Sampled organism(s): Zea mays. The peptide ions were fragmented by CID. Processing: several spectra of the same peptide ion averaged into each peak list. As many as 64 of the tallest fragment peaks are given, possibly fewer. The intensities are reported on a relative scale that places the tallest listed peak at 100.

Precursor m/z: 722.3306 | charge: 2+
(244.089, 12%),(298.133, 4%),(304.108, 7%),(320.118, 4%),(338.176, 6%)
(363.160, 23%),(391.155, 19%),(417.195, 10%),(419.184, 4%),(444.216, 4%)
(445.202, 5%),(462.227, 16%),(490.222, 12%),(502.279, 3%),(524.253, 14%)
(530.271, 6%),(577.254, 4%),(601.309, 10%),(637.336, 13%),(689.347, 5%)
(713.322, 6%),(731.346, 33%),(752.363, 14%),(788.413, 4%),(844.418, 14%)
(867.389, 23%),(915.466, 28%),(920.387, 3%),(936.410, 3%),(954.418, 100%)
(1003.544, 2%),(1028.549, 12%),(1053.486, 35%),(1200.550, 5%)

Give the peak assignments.
338.176 (y2 +YR), 524.253 (y3 +W), 637.336 (y4 +I), 752.363 (y5 +D), 867.389 (y6 +D), 954.418 (y7 +S), 1053.486 (y8 +V), 1200.550 (y9 +F), 244.089 (b3 +AGD), 391.155 (b4 +F), 490.222 (b5 +V), 577.254 (b6 +S), 920.387 (b9 +DDI), 936.410 (y7-H2O), 363.160 (a4), 462.227 (a5), 713.322 (precursor-H2O²⁺), 320.118 (internal GDF), 419.184 (internal GDFV)

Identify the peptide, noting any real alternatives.
AGDFVSDDIWYR - 0.99

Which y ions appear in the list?
y2, y3, y4, y5, y6, y7, y8 and y9.

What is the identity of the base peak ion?
The peak at m/z 954.418 belongs to y7, i.e. the last 7 residues (SDDIWYR), charge 1+.